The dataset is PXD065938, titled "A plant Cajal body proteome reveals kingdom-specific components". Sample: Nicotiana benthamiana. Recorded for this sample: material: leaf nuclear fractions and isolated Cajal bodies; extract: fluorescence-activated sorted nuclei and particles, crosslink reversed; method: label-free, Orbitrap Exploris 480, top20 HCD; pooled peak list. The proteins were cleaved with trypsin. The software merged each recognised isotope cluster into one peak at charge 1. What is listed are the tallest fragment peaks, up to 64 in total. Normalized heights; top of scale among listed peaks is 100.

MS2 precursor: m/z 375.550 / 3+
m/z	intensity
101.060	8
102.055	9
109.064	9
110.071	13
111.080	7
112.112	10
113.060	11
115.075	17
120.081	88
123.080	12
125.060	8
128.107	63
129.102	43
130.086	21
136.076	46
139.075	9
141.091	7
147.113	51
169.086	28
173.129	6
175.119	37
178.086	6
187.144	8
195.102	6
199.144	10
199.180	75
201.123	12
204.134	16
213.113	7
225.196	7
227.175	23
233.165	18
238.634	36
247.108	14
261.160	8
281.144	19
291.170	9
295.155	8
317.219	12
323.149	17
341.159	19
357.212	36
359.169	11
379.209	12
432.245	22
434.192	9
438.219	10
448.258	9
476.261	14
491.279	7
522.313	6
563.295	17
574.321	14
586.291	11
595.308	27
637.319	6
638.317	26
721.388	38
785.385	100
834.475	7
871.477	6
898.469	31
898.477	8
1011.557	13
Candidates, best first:
* ILIFM(+15.99)DTKK: 99%
Mods: oxidation on M5
Chemical formula: C52H89N11O14S
Explained intensity: 42%
Backbone bonds with an ion: 6 of 8
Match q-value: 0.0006
Precursor neutral mass: 1123.628 Da
Residues whose order the peaks leave open: D6-K8
Ions assigned: 120.081: imm(F), 129.102: y1-H2O, 130.086: y1-NH3, 147.113: y1, 199.180: a2, 227.175: b2, 491.279: y4, 574.321: y5-CH4SO, 638.317: y5, 721.388: y6-CH4SO, 785.385: y6, 834.475: y7-CH4SO, 898.469: y7, 1011.557: y8